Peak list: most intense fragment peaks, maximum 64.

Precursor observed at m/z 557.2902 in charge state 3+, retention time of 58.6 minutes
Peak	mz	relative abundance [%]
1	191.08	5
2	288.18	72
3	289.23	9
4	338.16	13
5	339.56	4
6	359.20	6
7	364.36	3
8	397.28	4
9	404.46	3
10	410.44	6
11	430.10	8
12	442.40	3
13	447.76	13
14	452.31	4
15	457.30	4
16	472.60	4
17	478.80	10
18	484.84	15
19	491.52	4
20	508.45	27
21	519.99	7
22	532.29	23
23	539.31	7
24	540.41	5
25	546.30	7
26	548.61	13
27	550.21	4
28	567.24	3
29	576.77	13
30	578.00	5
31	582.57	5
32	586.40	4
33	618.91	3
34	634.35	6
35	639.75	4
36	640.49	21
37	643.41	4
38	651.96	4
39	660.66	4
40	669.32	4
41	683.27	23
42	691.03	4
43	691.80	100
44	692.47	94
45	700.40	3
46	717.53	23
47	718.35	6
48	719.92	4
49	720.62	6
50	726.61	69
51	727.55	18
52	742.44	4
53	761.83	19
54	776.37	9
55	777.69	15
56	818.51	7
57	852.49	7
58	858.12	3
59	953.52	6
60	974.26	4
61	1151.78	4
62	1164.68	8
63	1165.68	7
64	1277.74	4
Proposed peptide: FAGDKGYLTK(+57.02)EDLR (70%)
Precursor neutral mass: 1668.849 Da
Fragment annotation:
b12++ 691.80
y2+ 288.18
y12++ 726.61
y13+++ 508.45
y4+ 532.29
b12-H2O++ or b12-NH3++ 683.27
y5+ 717.53
y10++ 640.49
y13++ 761.83
y12+++ 484.84
y9++ 576.77
y12-H2O+++ 478.80
b8+ 852.49
y6+ 818.51
y5+ 13C 718.35
b9+ 953.52
b11++ 634.35
a2+ 191.08
y9+ 1151.78
y5-NH3+ 700.40

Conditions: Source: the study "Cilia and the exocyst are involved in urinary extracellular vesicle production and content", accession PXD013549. The sample originates from Canis lupus familiaris. Proteins were proteolysed with trypsin. The instrument used was LTQ Orbitrap Elite. The fragment scans are low resolution (about ±0.5 m/z).